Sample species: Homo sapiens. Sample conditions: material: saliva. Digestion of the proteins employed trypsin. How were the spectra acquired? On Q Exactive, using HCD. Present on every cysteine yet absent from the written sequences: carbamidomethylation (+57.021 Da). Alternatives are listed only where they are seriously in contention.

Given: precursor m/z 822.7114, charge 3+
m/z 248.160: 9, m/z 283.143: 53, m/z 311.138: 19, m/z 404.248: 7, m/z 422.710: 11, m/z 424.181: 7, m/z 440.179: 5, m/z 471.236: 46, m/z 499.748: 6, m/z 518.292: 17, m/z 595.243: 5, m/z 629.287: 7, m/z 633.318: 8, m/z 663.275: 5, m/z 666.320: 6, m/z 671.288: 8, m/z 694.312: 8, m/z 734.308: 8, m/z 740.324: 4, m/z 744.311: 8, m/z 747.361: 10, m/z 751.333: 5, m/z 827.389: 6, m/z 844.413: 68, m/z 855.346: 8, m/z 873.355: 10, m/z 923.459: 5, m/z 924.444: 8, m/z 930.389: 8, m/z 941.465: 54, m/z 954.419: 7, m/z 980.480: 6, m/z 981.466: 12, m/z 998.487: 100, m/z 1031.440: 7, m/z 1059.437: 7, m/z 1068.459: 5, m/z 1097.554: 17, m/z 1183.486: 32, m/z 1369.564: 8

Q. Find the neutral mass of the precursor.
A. Taking the proton mass 1.00728 off the m/z and then multiplying by 3 gives 2465.112 Da.

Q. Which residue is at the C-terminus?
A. K, that is, lysine.

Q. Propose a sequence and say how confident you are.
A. YFEN[+0.9840]GKDVNDWVGPPNDNGVTK
Probability: 90%
Alternatives: none

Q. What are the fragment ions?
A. y2 = 248.160, y4 = 404.248, y5 = 518.292, y6 = 633.318, y7 = 747.361, y8 = 844.413, y8^2 = 422.710, y9 = 941.465, y9^2 = 471.236, y10 = 998.487, y10^2 = 499.748, y11 = 1097.554, b2 = 311.138, b3 = 440.179, b6 = 740.324, b7 = 855.346, b8 = 954.419, b9 = 1068.459, b10 = 1183.486, b11 = 1369.564, y8-NH3 = 827.389, y9-H2O = 923.459, y9-NH3 = 924.444, y10-H2O = 980.480, y10-NH3 = 981.466, a2 = 283.143, int. PPND = 424.181, int. PPNDNG = 595.243

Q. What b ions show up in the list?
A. b2, b3, b6, b7, b8, b9, b10 and b11.